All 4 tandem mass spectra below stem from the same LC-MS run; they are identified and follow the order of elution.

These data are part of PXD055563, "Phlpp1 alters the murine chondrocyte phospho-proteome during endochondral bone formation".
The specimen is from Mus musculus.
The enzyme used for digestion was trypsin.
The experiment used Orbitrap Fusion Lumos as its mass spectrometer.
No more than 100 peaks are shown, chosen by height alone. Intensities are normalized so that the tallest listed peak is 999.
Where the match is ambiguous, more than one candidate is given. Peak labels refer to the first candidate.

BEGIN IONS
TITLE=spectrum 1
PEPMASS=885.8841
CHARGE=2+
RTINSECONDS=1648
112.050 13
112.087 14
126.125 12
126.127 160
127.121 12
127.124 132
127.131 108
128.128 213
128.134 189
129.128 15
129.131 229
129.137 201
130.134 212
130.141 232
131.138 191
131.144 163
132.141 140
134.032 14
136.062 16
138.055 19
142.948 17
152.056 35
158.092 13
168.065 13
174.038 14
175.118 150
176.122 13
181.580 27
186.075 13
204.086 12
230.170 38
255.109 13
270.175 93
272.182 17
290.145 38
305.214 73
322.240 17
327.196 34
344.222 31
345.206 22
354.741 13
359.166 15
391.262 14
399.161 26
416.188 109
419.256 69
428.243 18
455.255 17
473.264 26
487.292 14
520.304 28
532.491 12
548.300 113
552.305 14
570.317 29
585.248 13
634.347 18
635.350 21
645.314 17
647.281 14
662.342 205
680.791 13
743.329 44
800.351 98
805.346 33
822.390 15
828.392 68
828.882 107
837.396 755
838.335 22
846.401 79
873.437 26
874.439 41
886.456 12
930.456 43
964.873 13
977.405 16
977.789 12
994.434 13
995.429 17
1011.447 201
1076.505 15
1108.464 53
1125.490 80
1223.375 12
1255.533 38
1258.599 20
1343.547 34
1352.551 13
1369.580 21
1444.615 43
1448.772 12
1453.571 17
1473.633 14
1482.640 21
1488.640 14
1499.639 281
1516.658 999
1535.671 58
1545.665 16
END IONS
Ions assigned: 175.118: y1 +R, 290.145: y2 +D, 419.256: b1 +[+304.2071]-N, 548.300: b2 +E, 662.342: b3 +N, 873.437: b5 +PN, 930.456: b6 +G, 158.092: y1-NH3, 359.166: y3-H3PO4, 416.188: y4-H3PO4, 743.329: y7-H3PO4, 800.351: y8-H3PO4, 1011.447: y10-H3PO4, 1125.490: y11-H3PO4, 645.314: b3-NH3, 391.262: a1, 520.304: a2, 634.347: a3, 112.087: immonium R-NH3, 305.214: cleaved tag, 126.125: reporter, 126.127: reporter, 127.121: reporter, 127.124: reporter, 127.131: reporter, 128.128: reporter, 128.134: reporter, 129.128: reporter, 129.131: reporter, 129.137: reporter, 130.134: reporter, 130.141: reporter, 131.138: reporter, 131.144: reporter, 132.141: reporter, 176.122: y1 iso1
Match: [+304.2071]-NENPNGPTEGS[+79.9663]DR
Confidence in the match: 0.98
Monoisotopic mass: 1769.7542 Da | Share of listed intensity explained: 50% | From protein: Lysophosphatidic acid receptor 1 (Lpar1, P61793) | Position in protein: 331-343

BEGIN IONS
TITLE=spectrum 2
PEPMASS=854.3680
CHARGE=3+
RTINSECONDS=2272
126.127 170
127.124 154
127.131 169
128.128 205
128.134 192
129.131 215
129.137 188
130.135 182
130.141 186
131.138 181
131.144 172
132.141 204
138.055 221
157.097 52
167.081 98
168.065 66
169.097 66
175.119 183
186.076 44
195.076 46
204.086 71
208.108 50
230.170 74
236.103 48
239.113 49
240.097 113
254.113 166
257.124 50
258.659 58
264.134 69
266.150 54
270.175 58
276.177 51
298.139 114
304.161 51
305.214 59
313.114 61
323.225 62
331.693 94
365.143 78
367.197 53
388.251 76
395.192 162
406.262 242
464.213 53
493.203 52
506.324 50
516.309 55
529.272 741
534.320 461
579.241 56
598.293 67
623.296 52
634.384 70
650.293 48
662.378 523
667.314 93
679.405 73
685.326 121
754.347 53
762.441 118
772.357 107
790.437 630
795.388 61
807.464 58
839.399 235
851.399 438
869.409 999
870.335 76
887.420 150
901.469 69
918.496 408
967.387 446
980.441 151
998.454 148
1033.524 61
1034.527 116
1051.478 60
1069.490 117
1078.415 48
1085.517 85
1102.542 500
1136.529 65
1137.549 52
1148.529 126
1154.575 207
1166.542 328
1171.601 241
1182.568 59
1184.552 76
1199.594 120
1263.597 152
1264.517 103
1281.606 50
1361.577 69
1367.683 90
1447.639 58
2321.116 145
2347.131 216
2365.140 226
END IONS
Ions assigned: 175.119: y1 +R, 304.161: y2 +E, 529.272: y4 +PQ, 870.335: y7 +SSS[+79.9663], 967.387: y8 +P, 1264.517: y11 +PAE, 1361.577: y12 +P, 1078.415: y18++, 406.262: b1 +[+304.2071]-T, 534.320: b2 +Q, 662.378: b3 +Q, 790.437: b4 +Q, 918.496: b5 +Q, 1033.524: b6 +D, 598.293: y5-H3PO4, 685.326: y6-H3PO4, 772.357: y7-H3PO4, 869.409: y8-H3PO4, 998.454: y9-H3PO4, 1069.490: y10-H3PO4, 1166.542: y11-H3PO4, 1263.597: y12-H3PO4, 516.309: b2-H2O, 901.469: b5-NH3, 1102.542: b7-H3PO4, 1199.594: b8-H3PO4, 1367.683: b10-H3PO4, 1447.639: b10-H2O, 506.324: a2, 634.384: a3, 762.441: a4, 169.097: PA internal, 257.124: QQ internal, 266.150: PPA internal, 298.139: PAE internal, 395.192: PPAE internal, 305.214: cleaved tag, 126.127: reporter, 127.124: reporter, 127.131: reporter, 128.128: reporter, 128.134: reporter, 129.131: reporter, 129.137: reporter, 130.135: reporter, 130.141: reporter, 131.138: reporter, 131.144: reporter, 132.141: reporter
Match: [+304.2071]-TQQQQDS[+79.9663]PPAEPSSS[+79.9663]PQER
Confidence in the match: 0.98
Monoisotopic mass: 2560.0805 Da | Share of listed intensity explained: 66% | From protein: RIKEN cDNA 2900026A02 gene (2900026A02Rik, A0A1B0GR85) | Position in protein: 1188-1206

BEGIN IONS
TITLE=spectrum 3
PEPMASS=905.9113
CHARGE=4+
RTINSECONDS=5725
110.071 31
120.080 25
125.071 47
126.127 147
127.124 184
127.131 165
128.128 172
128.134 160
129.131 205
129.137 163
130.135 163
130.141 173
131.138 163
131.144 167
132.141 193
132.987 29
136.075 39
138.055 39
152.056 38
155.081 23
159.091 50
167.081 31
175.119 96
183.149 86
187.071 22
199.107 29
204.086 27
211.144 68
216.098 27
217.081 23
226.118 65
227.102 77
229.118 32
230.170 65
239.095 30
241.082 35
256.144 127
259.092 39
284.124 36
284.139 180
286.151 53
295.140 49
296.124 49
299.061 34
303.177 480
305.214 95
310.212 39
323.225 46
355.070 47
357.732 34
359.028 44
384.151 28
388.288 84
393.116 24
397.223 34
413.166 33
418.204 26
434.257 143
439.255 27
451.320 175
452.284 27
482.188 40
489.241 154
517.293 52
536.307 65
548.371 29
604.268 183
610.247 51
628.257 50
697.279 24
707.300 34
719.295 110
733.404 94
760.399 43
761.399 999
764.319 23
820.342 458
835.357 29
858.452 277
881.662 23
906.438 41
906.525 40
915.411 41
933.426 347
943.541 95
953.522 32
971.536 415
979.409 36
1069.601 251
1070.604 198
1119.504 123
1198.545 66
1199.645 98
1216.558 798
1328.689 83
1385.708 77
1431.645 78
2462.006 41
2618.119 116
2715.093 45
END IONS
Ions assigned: 175.119: y1 +R, 303.177: y2 +Q, 418.204: y3 +D, 489.241: y4 +A, 604.268: y5 +D, 719.295: y6 +D, 820.342: y7 +T, 933.426: y8 +L, 1119.504: y9 +W, 1216.558: y10 +P, 1431.645: y12 +SQ, 434.257: b1 +[+304.2071]-E, 761.399: b4 +TPE, 858.452: b5 +P, 971.536: b6 +L, 1199.645: b8 +VE, 1328.689: b9 +E, 1385.708: b10 +G, 286.151: y2-NH3, 915.411: y8-H2O, 1198.545: y10-H2O, 517.293: b2-H2O, 953.522: b6-H2O, 733.404: a4, 943.541: a6, 155.081: GP internal, 183.149: PL-CO internal, 187.071: EG internal, 199.107: TP internal, 211.144: PL internal, 216.098: SQ internal, 217.081: ES internal, 226.118: PQ internal, 227.102: PE internal, 229.118: VE internal, 241.082: EE-H2O internal, 256.144: PW-CO internal, 259.092: EE internal, 284.124: EGP internal, 284.139: PW internal, 310.212: PLV internal, 393.116: PQS[+79.9663] internal, 397.223: PWL internal, 413.166: EEGP internal, 439.255: EPLV internal, 536.307: PEPLV internal, 628.257: PEGESQ internal, 159.091: immonium W, 305.214: cleaved tag, 126.127: reporter, 127.124: reporter, 127.131: reporter, 128.128: reporter, 128.134: reporter, 129.131: reporter, 129.137: reporter, 130.135: reporter, 130.141: reporter, 131.138: reporter, 131.144: reporter, 132.141: reporter
Match: [+304.2071]-ETPEPLVEEGPQS[+79.9663]PEGESQPWLTDDADQR
Confidence in the match: 0.95
Monoisotopic mass: 3619.6164 Da | Share of listed intensity explained: 81% | From protein: Capping protein-inhibiting regulator of actin dynamics (Cracd, Q5PR69) | Position in protein: 481-509

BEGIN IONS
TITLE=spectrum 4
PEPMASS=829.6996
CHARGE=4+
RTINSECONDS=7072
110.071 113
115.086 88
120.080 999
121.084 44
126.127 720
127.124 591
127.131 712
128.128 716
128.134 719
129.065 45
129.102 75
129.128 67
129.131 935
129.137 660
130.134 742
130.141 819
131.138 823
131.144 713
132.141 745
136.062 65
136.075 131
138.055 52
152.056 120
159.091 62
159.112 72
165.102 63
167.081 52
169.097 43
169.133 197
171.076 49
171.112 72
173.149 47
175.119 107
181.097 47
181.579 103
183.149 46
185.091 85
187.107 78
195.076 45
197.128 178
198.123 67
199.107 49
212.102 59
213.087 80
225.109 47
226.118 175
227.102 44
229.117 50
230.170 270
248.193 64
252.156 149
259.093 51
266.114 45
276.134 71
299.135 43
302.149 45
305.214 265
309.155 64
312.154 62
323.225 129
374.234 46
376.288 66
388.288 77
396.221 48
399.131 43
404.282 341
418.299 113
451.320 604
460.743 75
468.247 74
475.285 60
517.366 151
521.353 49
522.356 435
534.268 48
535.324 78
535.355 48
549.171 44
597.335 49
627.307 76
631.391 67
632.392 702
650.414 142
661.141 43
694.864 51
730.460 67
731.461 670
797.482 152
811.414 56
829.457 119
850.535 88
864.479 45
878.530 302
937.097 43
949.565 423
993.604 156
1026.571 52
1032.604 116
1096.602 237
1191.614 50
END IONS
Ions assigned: 451.320: y1 +K[+304.2071], 522.356: y2 +A, 650.414: y3 +Q, 797.482: y4 +F, 993.604: y6 +PV, 404.282: b1 +[+304.2071]-V, 517.366: b2 +I, 632.392: b3 +D, 731.461: b4 +V, 878.530: b5 +F, 949.565: b6 +A, 1096.602: b7 +M[+15.9949], 1032.604: b7-CH4SO, 376.288: a1, 850.535: a5, 159.112: VS-CO internal, 169.097: VS-H2O internal, 169.133: PV-CO internal, 171.112: AV internal, 185.091: DP-CO internal, 187.107: VS internal, 197.128: PV internal, 198.123: PQ-CO internal, 213.087: DP internal, 226.118: PQ internal, 229.117: ID internal, 276.134: FQ internal, 312.154: VDP internal, 120.080: immonium F, 305.214: cleaved tag, 126.127: reporter, 127.124: reporter, 127.131: reporter, 128.128: reporter, 128.134: reporter, 129.128: reporter, 129.131: reporter, 129.137: reporter, 130.134: reporter, 130.141: reporter, 131.138: reporter, 131.144: reporter, 132.141: reporter, 121.084: immonium F iso1
Match: [+304.2071]-VIDVFAM[+15.9949]PQSGTGVSVEAVDPVFQAK[+304.2071]
Confidence in the match: 0.90
Monoisotopic mass: 3314.7718 Da | Share of listed intensity explained: 81% | From protein: 26S proteasome non-ATPase regulatory subunit 14 (Psmd14, O35593) | Position in protein: 69-94